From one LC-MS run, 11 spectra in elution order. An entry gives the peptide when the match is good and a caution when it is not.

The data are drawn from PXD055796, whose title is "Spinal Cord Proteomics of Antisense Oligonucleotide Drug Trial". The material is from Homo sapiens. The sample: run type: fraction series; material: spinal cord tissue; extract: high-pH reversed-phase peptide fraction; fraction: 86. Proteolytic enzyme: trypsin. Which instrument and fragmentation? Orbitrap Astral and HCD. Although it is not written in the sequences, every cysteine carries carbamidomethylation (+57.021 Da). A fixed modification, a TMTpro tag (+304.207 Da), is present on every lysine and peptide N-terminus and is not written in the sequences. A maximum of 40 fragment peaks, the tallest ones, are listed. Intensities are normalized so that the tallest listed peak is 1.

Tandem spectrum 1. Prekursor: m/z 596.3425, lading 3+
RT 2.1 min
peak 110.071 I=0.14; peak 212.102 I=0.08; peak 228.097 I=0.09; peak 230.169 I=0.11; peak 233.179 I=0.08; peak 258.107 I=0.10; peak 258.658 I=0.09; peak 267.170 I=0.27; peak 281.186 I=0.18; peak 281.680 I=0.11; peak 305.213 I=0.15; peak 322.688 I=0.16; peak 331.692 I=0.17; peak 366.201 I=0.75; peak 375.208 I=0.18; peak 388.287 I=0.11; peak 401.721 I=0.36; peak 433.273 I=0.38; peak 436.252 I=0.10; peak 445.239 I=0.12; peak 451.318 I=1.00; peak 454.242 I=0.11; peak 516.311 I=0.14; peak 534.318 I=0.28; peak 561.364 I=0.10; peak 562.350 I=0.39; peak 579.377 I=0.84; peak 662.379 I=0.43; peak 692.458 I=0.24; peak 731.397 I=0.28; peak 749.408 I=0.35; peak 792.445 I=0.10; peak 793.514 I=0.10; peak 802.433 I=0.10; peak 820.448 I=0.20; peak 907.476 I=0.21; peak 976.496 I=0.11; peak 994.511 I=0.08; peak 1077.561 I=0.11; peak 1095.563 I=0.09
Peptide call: QTQSASSTLQK
Confidence in the match: 99%
Mass error: -1.4 ppm
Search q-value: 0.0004
Source protein: Mitogen-activated protein kinase kinase kinase kinase 4 (MAP4K4, O95819)
Position in protein: 839-849
Ion assignments: 281.680 = y2-17^2 | 305.213 = intact tag | 433.273 = b1 | 451.318 = y1 | 516.311 = b2-18 | 534.318 = b2 | 561.364 = y2-18 | 562.350 = y2-17 | 579.377 = y2 | 662.379 = b3 | 692.458 = y3 | 731.397 = b4-18 | 749.408 = b4 | 793.514 = y4 | 802.433 = b5-18 | 820.448 = b5 | 907.476 = b6 | 976.496 = b7-18 | 994.511 = b7 | 1077.561 = b8-18 | 1095.563 = b8

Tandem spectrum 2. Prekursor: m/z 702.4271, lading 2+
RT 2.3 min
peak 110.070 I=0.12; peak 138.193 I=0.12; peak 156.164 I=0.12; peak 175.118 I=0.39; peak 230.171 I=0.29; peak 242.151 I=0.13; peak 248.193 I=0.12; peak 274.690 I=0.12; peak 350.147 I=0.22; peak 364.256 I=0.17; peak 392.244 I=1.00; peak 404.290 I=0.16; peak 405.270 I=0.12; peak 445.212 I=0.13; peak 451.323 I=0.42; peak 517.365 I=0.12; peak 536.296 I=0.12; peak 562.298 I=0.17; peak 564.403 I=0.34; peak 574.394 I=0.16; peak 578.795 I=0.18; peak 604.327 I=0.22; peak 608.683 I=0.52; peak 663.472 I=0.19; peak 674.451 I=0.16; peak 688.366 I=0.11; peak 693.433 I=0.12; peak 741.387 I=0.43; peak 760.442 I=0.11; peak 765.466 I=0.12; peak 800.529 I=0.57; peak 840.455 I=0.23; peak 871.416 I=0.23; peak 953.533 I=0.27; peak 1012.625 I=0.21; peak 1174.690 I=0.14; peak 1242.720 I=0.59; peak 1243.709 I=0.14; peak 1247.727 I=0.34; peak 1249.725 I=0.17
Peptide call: SPDHVLK
Confidence in the match: 95%
Mass error: -2.3 ppm
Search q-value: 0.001
Source protein: Microtubule-actin cross-linking factor 1, isoforms 1/2/3/4/5 (MACF1, Q9UPN3)
Position in protein: 862-868
Ion assignments: 110.070 = immonium H | 350.147 = int PDH | 364.256 = a1 | 392.244 = b1 | 451.323 = y1 | 562.298 = int PDHVL | 564.403 = y2 | 604.327 = b3 | 663.472 = y3 | 693.433 = p-18^2 | 741.387 = b4 | 800.529 = y4 | 840.455 = b5 | 953.533 = b6 | 1012.625 = y6

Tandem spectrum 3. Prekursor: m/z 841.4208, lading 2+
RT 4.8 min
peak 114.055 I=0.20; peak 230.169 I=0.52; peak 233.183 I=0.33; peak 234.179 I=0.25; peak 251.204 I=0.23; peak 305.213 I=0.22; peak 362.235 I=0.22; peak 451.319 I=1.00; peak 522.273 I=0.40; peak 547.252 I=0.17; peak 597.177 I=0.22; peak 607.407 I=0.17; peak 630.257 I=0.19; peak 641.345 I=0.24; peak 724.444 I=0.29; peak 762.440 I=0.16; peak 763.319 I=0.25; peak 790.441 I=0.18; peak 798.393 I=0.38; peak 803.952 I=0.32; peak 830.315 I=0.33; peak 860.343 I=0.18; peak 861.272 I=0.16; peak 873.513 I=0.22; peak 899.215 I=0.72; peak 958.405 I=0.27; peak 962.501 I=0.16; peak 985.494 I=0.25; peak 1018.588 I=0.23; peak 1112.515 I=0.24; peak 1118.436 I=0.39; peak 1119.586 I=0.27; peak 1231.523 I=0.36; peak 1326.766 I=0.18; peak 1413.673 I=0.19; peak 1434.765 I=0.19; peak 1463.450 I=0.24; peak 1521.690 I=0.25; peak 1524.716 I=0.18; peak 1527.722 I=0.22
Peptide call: GCFECCIK
Confidence in the match: 99%
Mass error: -0.7 ppm
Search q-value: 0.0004
Ion assignments: 305.213 = intact tag | 362.235 = b1 | 451.319 = y1 | 522.273 = b2 | 597.177 = int CFEC | 641.345 = a3 | 724.444 = y3 | 958.405 = b5 | 1118.436 = b6 | 1231.523 = b7

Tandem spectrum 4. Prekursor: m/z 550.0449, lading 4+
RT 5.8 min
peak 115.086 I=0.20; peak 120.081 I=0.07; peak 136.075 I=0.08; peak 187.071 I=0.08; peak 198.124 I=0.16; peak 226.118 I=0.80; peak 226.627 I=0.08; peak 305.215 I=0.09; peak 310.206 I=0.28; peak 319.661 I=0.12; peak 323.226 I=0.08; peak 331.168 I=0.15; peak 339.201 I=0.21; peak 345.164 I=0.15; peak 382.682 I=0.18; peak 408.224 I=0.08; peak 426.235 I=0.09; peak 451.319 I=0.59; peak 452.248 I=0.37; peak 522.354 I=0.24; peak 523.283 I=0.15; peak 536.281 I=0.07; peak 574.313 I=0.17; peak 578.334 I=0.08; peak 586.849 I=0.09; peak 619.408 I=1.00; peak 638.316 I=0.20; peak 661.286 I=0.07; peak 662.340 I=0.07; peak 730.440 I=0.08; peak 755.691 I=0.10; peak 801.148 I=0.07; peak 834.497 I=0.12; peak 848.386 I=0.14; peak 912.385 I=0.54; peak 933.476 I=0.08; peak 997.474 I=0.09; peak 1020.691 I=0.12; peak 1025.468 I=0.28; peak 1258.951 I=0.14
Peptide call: M(+15.99)ADCGGLPQISQPAK
Confidence in the match: 99%
Mass error: -1.1 ppm
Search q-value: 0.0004
Source protein: Protein NDRG1 (NDRG1, Q92597)
Position in protein: 286-300
Ion assignments: 187.071 = int AD | 198.124 = int PQ-28 | 226.118 = int PQ | 305.215 = intact tag | 310.206 = y3^2 | 339.201 = int LPQ | 426.235 = int PQIS | 451.319 = y1 | 452.248 = b1 | 522.354 = y2 | 523.283 = b2 | 574.313 = b3-64 | 578.334 = y8-17^2 | 586.849 = y8^2 | 619.408 = y3 | 638.316 = b3 | 730.440 = y4-17 | 834.497 = y5 | 848.386 = b6-64 | 912.385 = b6 | 997.474 = a7 | 1025.468 = b7

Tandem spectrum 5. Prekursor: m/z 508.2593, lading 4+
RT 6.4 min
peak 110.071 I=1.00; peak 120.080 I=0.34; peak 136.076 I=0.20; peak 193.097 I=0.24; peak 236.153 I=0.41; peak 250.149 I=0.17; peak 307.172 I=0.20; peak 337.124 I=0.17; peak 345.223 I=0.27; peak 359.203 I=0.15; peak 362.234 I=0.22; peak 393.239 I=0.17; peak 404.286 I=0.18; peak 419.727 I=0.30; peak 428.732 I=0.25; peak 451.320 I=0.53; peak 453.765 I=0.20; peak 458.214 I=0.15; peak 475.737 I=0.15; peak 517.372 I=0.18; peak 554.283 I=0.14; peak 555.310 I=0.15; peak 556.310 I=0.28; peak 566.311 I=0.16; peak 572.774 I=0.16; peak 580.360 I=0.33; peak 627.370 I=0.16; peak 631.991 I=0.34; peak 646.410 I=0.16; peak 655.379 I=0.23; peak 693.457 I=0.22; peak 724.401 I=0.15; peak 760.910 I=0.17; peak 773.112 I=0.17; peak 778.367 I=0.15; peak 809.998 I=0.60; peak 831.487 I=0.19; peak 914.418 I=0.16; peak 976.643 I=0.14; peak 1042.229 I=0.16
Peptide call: GHNVGSLFHMADDLGR
Confidence in the match: 90%
Mass error: -2.1 ppm
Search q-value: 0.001
Ion assignments: 110.071 = immonium H | 120.080 = immonium F | 250.149 = b2^2 | 307.172 = b3^2 | 345.223 = y3 | 362.234 = b1 | 419.727 = b6-18^2 | 428.732 = b6^2 | 914.418 = y8

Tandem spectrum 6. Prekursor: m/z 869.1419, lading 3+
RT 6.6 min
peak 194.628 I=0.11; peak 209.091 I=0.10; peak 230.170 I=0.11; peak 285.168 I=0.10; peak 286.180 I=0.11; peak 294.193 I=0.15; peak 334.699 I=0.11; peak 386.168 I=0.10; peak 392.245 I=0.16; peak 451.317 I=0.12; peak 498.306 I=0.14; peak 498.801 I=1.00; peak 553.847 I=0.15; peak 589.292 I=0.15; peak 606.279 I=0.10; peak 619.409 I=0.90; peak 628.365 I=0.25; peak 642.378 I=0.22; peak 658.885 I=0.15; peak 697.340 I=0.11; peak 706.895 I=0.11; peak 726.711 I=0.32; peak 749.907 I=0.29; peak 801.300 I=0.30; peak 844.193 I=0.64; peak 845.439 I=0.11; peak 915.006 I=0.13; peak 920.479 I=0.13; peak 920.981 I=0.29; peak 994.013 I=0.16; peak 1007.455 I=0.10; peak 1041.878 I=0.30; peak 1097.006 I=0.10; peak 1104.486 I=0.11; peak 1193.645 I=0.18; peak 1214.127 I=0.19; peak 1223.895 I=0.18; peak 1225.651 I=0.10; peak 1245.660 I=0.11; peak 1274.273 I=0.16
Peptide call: SGKDGVMEMNSIEPAK
Confidence in the match: 90%
Mass error: -1.3 ppm
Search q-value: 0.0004
Source protein: Solute carrier family 2, facilitated glucose transporter member 3 (SLC2A3, P11169)
Position in protein: 475-490
Ion assignments: 392.245 = b1 | 451.317 = y1 | 498.801 = b4^2 | 619.409 = y3 | 642.378 = b7^2 | 706.895 = b8^2 | 920.479 = b12-18^2 | 920.981 = b12-17^2 | 994.013 = b13^2 | 1193.645 = y8

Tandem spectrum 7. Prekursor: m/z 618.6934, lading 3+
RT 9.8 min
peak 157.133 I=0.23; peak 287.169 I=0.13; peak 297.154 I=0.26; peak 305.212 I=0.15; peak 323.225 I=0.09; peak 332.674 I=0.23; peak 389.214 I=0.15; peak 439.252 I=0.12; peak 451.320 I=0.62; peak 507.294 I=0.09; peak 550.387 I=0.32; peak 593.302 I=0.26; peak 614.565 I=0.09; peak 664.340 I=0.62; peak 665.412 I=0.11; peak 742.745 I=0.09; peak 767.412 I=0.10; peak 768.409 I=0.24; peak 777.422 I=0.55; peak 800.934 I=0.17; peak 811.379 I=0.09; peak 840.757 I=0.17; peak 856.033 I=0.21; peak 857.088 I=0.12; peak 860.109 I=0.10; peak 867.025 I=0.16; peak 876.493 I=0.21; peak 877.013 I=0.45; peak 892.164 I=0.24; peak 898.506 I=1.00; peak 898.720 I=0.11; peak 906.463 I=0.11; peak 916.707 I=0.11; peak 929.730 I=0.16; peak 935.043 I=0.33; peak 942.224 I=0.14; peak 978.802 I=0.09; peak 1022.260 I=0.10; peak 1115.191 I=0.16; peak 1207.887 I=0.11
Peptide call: QCALVALEDVK
Confidence in the match: 99%
Mass error: +0.3 ppm
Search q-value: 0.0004
Source protein: 6-phosphofructo-2-kinase/fructose-2,6-bisphosphatase 2 (PFKFB2, O60825)
Position in protein: 104-114
Ion assignments: 305.212 = intact tag | 389.214 = y4-17^2 | 451.320 = y1 | 550.387 = y2 | 593.302 = b2 | 664.340 = b3 | 665.412 = y3 | 777.422 = b4 | 876.493 = b5

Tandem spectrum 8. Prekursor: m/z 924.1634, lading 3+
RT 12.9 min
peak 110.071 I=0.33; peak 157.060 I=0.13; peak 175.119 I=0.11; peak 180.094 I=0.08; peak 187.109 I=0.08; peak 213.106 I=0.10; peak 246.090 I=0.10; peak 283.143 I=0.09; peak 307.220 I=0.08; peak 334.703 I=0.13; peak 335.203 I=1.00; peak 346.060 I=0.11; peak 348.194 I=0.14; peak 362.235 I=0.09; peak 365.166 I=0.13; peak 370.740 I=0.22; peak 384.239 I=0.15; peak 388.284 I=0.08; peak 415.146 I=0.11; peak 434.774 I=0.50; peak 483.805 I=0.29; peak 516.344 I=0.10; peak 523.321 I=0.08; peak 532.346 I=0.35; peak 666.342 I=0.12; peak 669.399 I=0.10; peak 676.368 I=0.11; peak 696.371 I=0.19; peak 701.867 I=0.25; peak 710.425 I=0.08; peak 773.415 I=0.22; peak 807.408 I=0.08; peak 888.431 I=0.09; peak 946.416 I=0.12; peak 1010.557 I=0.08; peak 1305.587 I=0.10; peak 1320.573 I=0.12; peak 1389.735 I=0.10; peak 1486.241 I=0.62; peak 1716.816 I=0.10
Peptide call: GAVHVVVAETDYQSFAVLYLER
Confidence in the match: 90%
Mass error: +0.8 ppm
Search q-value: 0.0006
Source protein: Complement component C8 gamma chain (C8G, P07360)
Position in protein: 121-142
Ion assignments: 110.071 = immonium H | 175.119 = y1 | 335.203 = b4^2 | 362.235 = b1 | 483.805 = b7^2 | 532.346 = b3 | 669.399 = b4 | 676.368 = y5-17 | 773.415 = b12^2 | 1010.557 = y8 | 1716.816 = y14-17

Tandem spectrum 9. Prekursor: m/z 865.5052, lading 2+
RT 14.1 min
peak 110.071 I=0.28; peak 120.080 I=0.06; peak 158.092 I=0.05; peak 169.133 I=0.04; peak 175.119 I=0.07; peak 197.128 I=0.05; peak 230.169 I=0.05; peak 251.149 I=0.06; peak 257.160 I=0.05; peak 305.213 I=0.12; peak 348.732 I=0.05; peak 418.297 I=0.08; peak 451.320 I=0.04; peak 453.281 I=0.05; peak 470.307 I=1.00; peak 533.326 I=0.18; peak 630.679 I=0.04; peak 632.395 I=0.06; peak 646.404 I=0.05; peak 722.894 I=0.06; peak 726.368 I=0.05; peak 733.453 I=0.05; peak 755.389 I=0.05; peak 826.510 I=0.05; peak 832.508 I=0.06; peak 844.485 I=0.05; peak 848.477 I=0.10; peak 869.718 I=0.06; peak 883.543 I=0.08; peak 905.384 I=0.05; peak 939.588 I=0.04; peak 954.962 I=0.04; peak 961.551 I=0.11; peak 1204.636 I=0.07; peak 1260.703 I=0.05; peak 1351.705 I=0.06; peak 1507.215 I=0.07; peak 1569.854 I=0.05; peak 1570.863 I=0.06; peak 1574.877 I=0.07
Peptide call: LDVTDLLADPVVR
Confidence in the match: 99%
Mass error: +0.7 ppm
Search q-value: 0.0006
Source protein: Stearoyl-CoA desaturase 5 (SCD5, Q86SK9)
Position in protein: 174-186
Ion assignments: 158.092 = y1-17 | 169.133 = int PV-28 | 175.119 = y1 | 197.128 = int PV | 257.160 = y2-17 | 305.213 = intact tag | 418.297 = b1 | 453.281 = y4-17 | 470.307 = y4 | 533.326 = b2 | 632.395 = b3 | 733.453 = b4 | 848.477 = b5 | 961.551 = b6 | 1260.703 = b9

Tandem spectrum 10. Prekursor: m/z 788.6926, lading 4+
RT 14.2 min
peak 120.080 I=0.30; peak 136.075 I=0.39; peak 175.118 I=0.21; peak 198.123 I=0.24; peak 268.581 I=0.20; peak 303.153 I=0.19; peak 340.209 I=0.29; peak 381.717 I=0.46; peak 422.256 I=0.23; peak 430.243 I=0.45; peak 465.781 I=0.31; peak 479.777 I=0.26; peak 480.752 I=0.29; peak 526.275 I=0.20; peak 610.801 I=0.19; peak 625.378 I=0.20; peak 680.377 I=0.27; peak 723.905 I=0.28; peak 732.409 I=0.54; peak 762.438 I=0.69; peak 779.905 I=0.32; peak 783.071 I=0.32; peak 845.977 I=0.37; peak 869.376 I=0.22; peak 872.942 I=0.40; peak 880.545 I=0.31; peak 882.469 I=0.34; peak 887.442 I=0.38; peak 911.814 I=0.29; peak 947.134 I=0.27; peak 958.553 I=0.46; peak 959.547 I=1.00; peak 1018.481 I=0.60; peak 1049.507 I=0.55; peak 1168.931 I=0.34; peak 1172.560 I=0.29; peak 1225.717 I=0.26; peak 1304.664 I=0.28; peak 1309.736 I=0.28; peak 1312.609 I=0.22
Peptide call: AELSGPVYLDLNLQDIQEEIRK
Confidence in the match: 60%
Ion assignments: 136.075 = immonium Y | 762.438 = b5 | 958.553 = b7 | 959.547 = y13^2

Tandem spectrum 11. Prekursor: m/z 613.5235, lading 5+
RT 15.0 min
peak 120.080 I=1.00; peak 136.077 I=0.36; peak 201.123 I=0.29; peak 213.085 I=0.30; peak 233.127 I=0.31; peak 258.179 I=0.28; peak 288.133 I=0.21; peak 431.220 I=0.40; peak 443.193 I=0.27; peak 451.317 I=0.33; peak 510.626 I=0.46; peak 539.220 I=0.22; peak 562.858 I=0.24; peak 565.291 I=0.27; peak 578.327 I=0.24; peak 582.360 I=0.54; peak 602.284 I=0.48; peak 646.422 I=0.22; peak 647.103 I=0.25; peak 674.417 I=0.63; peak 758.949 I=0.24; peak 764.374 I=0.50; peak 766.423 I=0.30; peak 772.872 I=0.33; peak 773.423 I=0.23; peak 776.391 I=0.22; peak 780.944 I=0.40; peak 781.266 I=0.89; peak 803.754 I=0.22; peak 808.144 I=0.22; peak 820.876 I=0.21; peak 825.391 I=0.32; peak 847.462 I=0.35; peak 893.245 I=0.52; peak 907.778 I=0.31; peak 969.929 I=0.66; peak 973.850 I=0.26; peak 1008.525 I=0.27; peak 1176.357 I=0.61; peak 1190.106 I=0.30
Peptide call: SQEDPYLSIYDPPVPDFTIMK
Confidence in the match: 60%
Ion assignments: 120.080 = immonium F | 136.077 = immonium Y | 451.317 = y1 | 578.327 = y7^2 | 582.360 = y2 | 764.374 = b4 | 773.423 = y11-18^2